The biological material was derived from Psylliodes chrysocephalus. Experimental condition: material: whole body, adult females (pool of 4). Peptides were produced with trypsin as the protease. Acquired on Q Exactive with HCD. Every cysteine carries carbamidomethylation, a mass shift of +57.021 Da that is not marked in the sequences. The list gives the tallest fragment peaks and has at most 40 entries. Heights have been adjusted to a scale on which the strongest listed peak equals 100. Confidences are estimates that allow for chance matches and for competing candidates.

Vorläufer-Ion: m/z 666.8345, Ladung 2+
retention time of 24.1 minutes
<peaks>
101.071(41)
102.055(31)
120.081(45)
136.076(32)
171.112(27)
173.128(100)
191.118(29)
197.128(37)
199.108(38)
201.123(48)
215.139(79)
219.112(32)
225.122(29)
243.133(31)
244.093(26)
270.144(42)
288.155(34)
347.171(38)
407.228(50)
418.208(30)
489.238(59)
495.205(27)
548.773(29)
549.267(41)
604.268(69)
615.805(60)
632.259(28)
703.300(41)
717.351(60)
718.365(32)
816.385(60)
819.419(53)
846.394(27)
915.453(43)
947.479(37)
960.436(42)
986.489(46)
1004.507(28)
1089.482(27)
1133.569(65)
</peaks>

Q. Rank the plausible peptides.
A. FAQAVLAHCGMK
Posterior probability: 99%
Close rivals: none found

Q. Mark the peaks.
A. 495.205 y4 | 632.259 y5 +H | 703.300 y6 +A | 816.385 y7 +L | 915.453 y8 +V | 986.489 y9 +A | 219.112 b2 +FA | 347.171 b3 +Q | 418.208 b4 +A | 549.267 y10-NH3++ | 191.118 a2 | 101.071 Q immonium | 120.081 F immonium

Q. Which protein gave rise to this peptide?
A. Luciferin 4-monooxygenase (PSYICH_LOCUS7509, A0A9P0CUF8), residues 119 to 130.

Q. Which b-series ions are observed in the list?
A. b2, b3 and b4.